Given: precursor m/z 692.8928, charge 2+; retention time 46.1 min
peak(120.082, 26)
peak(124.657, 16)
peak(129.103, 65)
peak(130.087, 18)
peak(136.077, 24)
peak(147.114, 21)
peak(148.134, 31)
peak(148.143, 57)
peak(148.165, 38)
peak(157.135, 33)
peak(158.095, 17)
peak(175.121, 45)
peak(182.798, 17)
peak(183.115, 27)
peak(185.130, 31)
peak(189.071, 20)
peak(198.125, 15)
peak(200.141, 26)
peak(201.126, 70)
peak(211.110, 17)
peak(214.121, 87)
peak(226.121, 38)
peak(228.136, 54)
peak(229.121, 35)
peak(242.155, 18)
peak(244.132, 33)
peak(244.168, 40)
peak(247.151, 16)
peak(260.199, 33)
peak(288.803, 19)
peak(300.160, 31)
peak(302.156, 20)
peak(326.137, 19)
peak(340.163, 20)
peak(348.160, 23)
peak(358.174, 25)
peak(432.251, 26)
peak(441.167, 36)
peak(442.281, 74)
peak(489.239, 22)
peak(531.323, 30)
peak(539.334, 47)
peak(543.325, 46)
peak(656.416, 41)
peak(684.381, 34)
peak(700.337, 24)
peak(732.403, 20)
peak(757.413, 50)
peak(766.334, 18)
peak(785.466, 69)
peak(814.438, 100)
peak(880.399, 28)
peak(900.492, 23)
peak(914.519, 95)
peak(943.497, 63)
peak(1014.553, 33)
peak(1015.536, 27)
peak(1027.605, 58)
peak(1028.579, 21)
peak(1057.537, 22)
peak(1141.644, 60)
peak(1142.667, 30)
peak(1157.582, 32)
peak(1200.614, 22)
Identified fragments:
ion	m/z
y_8	914.519
y_4	442.281
y_7	785.466
b_8	943.497
y_10	1141.644
y_9	1027.605
y_5	539.334
y_1	175.121
b_2-H2O	226.121
precursor-NH3²⁺	684.381
b_2	244.132
Imm-F	120.082
b_3	358.174
b_3-H2O	340.163
y_1-NH3	158.095
Best candidate: DKNIEFVPIGPR
Certainty: 0.99
Mods: none | Theoretical neutral mass: 1383.7510 Da | Error: +14.4 ppm | Observed mass: 1383.771 Da | Stretches of unproven order: D1-K2, F6-V7, I9-P11
Probably mixed in: EVDDLGPEVGDIK [z=2] - y_1 147.114, b_2 229.121, y_2 260.199, y_4 432.251, y_7 757.413, y_8 814.438, y_11 1157.582

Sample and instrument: The sample was digested using trypsin. Tandem mass spectra were obtained on Orbitrap Fusion by means of HCD fragmentation.